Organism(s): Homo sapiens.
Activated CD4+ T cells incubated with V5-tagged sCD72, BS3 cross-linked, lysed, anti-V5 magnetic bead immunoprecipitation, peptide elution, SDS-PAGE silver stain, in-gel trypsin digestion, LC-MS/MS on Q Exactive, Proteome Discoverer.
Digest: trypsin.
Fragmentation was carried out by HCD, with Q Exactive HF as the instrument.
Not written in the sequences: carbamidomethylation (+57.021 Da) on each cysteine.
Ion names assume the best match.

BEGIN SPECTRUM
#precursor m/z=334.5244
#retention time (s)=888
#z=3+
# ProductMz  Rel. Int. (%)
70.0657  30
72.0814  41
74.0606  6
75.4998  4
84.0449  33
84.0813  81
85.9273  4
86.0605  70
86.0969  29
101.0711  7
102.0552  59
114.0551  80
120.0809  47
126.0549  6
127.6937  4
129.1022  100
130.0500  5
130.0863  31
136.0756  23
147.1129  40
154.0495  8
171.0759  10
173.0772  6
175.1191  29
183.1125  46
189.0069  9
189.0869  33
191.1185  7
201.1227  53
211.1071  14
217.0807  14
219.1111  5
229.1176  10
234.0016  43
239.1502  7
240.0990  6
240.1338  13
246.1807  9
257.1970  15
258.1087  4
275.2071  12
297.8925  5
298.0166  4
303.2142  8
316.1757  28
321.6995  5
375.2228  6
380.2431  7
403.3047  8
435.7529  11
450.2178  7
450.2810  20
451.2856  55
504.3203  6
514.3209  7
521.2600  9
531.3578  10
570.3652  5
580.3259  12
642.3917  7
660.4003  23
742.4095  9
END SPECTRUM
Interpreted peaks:
147.1129	y1
74.0606	y1++
275.2071	y2
403.3047	y3
531.3578	y4
660.4003	y5
380.2431	y6++
114.0551	b1
129.1022	y1-H2O
130.0863	y1-NH3
257.1970	y2-H2O
642.3917	y5-H2O
321.6995	y5-H2O++
435.7529	y7-H2O++
86.0605	a1
72.0814	imm. V
84.0449	imm. E-H2O
84.0813	imm. K-NH3
101.0711	imm. Q
102.0552	imm. E
Sequence: (+42.01)-AEVEQKKK [0.99]
Theoretical neutral mass: 1000.5553 Da; Precursor error: -3.9 ppm; Intensity explained: 49%; Backbone bonds with an ion: 7 of 7; Protein match: Small ribosomal subunit protein uS19 (RPS15, P62841); Position in protein: 2-9; Species: Homo sapiens; Precursor neutral mass: 1000.551 Da; Residues whose order the peaks leave open: none